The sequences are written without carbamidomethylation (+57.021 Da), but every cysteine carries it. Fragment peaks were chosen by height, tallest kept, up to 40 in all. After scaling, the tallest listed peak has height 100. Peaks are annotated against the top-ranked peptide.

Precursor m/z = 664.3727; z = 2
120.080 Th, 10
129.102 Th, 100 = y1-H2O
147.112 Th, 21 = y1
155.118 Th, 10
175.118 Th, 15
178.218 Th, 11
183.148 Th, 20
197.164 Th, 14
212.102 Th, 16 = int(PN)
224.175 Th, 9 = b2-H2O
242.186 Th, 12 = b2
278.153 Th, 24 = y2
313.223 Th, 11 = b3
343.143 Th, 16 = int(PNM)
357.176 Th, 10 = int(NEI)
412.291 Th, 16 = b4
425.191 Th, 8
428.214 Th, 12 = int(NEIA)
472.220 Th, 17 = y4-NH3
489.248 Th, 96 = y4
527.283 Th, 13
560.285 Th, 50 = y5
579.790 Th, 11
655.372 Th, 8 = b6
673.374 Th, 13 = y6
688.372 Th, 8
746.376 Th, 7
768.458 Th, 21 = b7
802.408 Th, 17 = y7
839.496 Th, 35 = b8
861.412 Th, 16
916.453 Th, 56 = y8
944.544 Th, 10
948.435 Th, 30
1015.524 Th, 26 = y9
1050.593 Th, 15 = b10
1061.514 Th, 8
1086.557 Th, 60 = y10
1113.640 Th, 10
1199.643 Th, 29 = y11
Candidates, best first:
  KLAVNEIAPNMK: 99%
PTMs: none | Elemental formula: C58H102N16O17S | Calculated mass: 1326.7330 Da | Backbone bonds with an ion: 10 of 11 | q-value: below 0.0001 | Protein match: Carbamoyltransferase (Fjoh_3910, A5FCZ2) | Position in protein: 294-305 | Measured neutral mass: 1326.731 Da | Order not fixed by the main ion series: P9-N10

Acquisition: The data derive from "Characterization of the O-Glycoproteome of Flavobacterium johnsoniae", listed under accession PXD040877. The analysed material came from Flavobacterium johnsoniae UW101. Experimental condition: strain: UW101; extract: SDS-PAGE gel bands, trypsin digest. The digestion used trypsin. Tandem mass spectra were obtained on Orbitrap Fusion Lumos.